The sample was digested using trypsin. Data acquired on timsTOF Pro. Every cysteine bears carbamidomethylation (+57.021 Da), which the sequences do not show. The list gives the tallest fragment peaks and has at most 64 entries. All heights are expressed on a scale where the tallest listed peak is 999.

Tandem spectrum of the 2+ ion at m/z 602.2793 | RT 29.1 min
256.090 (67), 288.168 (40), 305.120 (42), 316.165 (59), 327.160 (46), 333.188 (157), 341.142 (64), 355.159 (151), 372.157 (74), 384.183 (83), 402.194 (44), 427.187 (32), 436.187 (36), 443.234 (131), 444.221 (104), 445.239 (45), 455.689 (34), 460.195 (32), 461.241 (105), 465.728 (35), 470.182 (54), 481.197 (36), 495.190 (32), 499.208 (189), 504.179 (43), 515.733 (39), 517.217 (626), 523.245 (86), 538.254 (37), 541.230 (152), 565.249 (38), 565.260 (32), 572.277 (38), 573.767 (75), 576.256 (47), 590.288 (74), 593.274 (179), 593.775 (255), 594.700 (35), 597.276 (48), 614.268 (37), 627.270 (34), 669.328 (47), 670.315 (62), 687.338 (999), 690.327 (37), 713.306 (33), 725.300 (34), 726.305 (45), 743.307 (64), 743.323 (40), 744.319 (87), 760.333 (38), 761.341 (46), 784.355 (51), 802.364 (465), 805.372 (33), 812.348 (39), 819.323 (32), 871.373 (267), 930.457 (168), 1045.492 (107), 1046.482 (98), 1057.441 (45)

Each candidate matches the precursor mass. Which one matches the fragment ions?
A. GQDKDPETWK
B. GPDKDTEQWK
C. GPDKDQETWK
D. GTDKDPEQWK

Option D.

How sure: near certain, 99%
Annotated peaks:
y5	687.338
b5	517.217
y6	802.364
b8	871.373
p-NH3^2+	593.775
b5-H2O	499.208
p-H2O^2+	593.274
y7	930.457
y2	333.188
internal-PEQ	355.159
y3-H2O	443.234
y8	1045.492
y3	461.241
y3-NH3	444.221
y8^2+	523.245
b4-H2O	384.183
y9^2+	573.767
b7^2+	372.157
y4	590.288
b3-H2O	256.090
y5-NH3	670.315
y2-NH3	316.165
internal-DPEQ	470.182
y6-H2O	784.355
y5-H2O	669.328
b9	1057.441
b4	402.194
b7	743.323
y4-H2O	572.277
b6	614.268
b8^2+	436.187
y7^2+	465.728
b7-H2O	725.300
internal-TDKD	460.195
b8-H2O^2+	427.187
y9-NH3^2+	565.260